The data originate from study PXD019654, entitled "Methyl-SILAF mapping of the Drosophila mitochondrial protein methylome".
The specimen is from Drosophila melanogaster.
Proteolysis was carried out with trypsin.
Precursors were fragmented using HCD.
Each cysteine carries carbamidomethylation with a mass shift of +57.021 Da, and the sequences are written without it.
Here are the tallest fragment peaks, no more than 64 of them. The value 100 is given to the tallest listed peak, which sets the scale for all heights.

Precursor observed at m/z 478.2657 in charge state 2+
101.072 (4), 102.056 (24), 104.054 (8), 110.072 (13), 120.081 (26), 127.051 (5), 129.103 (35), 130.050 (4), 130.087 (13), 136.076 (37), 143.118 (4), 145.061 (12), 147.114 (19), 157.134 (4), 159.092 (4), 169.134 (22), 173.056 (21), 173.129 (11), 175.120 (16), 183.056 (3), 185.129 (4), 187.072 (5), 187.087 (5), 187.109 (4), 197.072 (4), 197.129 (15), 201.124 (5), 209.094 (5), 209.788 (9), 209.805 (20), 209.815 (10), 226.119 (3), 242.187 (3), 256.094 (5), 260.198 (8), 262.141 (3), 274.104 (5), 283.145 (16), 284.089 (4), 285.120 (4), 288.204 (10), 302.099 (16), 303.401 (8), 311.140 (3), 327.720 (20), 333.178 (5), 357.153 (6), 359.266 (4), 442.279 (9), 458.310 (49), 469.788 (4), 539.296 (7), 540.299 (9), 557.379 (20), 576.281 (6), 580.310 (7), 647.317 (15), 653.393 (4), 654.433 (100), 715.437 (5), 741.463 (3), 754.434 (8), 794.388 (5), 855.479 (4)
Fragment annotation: 175.12 is y(1), 288.20 is y(2), 458.31 is y(4), 557.38 is y(5), 654.43 is y(6), 327.72 is y(6)^2, 173.06 is b(2), 302.10 is b(3), 284.09 is b(3)-18, 145.06 is a(2), 274.10 is a(3), 102.06 is imm. E
First choice: N[+0.9840]GEPVGILR - very high
Modified residues: deamidation on N1
Chemical formula: C41H70N12O14
Calculated mass: 954.5134 Da
Precursor mass error: +3.6 ppm
Intensity explained: 40%
Bonds covered: 6 of 8
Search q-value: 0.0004
Measured neutral mass: 954.517 Da
Order not shown by the fragments: N1-G2, G6-I7